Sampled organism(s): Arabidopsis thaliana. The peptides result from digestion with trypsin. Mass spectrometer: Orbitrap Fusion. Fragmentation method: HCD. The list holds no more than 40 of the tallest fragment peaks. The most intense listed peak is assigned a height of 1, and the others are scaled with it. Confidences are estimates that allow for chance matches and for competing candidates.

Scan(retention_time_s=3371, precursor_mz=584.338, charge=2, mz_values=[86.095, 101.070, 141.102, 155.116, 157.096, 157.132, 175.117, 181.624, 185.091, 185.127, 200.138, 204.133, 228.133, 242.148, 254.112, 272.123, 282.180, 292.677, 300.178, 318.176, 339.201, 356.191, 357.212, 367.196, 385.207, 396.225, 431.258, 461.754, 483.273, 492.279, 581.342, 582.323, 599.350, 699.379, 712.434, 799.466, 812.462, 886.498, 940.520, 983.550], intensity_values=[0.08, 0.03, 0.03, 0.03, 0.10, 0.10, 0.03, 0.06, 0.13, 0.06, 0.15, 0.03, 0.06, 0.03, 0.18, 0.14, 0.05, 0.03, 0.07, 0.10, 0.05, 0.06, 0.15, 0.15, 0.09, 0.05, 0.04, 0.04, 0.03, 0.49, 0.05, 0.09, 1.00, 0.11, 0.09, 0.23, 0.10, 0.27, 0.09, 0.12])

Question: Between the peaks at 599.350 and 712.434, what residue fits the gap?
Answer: Observed difference: 113.084. Matching residue: leucine or isoleucine (L/I). Residue mass: 113.084.

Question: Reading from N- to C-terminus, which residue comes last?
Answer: Lysine, symbol K.

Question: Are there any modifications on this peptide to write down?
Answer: No, none.

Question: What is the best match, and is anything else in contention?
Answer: {"LAPSSIPAINGK": "high"}

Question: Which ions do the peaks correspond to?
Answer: 86.095 -> immonium L/I, 157.096 -> int(PS-CO), 157.132 -> a2, 185.091 -> int(PS), 185.127 -> b2, 200.138 -> int(IN-CO), 204.133 -> y2, 228.133 -> int(IN), 254.112 -> int(PSS-H2O), 272.123 -> int(PSS), 282.180 -> b3, 300.178 -> y6 2+, 318.176 -> y3, 356.191 -> int(AING), 385.207 -> int(PSSI), 396.225 -> int(PAIN), 431.258 -> y4, 483.273 -> y10-H2O 2+, 492.279 -> y10 2+, 582.323 -> y6-NH3, 599.350 -> y6, 712.434 -> y7, 799.466 -> y8, 886.498 -> y9, 983.550 -> y10

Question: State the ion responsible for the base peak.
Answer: The ion y6 gives the peak at m/z 599.350; it corresponds to the last 6 residues (PAINGK), charge 1+.

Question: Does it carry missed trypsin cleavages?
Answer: No missed sites.